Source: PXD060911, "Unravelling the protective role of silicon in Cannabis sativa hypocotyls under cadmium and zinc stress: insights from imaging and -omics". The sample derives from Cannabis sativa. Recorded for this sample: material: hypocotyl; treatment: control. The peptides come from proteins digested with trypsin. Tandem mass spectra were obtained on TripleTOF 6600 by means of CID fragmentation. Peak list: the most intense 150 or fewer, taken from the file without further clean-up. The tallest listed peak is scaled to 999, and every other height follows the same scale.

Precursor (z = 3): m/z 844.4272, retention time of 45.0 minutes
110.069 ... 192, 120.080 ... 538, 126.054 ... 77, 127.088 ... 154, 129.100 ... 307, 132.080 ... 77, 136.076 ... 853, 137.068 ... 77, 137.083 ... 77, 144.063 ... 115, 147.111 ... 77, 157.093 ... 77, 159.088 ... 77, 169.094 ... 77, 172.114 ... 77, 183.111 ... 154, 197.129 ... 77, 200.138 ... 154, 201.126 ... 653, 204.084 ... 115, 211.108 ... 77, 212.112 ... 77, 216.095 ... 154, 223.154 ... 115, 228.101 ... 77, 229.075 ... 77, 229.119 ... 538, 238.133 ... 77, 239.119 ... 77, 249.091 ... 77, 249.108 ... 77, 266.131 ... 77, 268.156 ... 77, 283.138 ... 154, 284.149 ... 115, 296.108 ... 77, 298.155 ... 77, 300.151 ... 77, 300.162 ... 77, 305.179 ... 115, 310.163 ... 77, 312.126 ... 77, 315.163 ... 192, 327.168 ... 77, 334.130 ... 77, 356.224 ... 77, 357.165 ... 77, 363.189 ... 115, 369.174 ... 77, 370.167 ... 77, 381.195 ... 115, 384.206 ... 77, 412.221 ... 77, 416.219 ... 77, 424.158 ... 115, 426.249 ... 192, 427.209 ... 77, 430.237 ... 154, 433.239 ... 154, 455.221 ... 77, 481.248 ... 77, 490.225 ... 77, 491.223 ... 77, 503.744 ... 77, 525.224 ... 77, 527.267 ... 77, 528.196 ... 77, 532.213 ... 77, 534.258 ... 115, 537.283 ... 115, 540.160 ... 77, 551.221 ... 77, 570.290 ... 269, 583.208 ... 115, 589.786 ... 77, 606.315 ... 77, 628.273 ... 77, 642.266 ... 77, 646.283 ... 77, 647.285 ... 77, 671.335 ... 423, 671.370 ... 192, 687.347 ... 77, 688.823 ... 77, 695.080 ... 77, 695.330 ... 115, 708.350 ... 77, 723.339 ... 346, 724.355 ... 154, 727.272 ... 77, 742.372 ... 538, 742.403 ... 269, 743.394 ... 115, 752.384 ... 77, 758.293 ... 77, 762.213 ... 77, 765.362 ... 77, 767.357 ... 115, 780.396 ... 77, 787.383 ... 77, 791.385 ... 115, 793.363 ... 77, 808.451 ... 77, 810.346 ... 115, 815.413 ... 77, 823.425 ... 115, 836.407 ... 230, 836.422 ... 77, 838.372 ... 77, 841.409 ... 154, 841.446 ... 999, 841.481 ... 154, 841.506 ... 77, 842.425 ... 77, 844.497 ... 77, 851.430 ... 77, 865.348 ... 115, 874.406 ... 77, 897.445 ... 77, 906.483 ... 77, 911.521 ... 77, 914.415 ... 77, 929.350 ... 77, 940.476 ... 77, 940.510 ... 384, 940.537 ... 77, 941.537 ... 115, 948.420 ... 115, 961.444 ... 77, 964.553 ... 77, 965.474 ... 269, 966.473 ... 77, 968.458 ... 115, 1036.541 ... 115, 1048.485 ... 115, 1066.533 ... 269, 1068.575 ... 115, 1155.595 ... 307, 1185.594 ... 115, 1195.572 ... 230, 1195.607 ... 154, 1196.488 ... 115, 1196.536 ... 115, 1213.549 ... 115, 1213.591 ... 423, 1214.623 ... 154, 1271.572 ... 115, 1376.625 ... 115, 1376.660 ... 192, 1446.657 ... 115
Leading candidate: DLAGTQHIETFYSQVVATHQSAK
Reliability: 99%
Molecular formula: C111H171N31O37
Monoisotopic mass: 2530.2452 Da
Precursor mass error: +5.7 ppm
Share of listed intensity explained: 49%
Bonds covered: 17 of 22
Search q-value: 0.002
What each peak is: {"841.446": "y8", "136.076": "Y immonium", "201.126": "a2", "120.080": "F immonium", "229.119": "b2", "742.372": "y7", "671.335": "y6", "1213.591": "b11", "940.510": "y9", "723.339": "b7", "129.100": "y1-H2O", "1155.595": "y11", "570.290": "y5", "965.474": "b9", "1066.533": "b10", "1195.572": "b11-H2O", "110.069": "H immonium", "315.163": "internal SQV", "1376.660": "b12", "200.138": "y2-H2O", "216.095": "internal SQ", "433.239": "y4", "724.355": "y7-H2O", "305.179": "y3", "363.189": "y7-NH3++", "823.425": "y8-H2O", "948.420": "b9-NH3", "1048.485": "b10-H2O", "1068.575": "y10", "1196.536": "b11-NH3", "1446.657": "b13-NH3", "147.111": "y1", "211.108": "b2-H2O", "300.151": "b3", "327.168": "y6-H2O++", "412.221": "y8-H2O++", "688.823": "b12++", "836.422": "b8", "966.473": "b9 M+1"}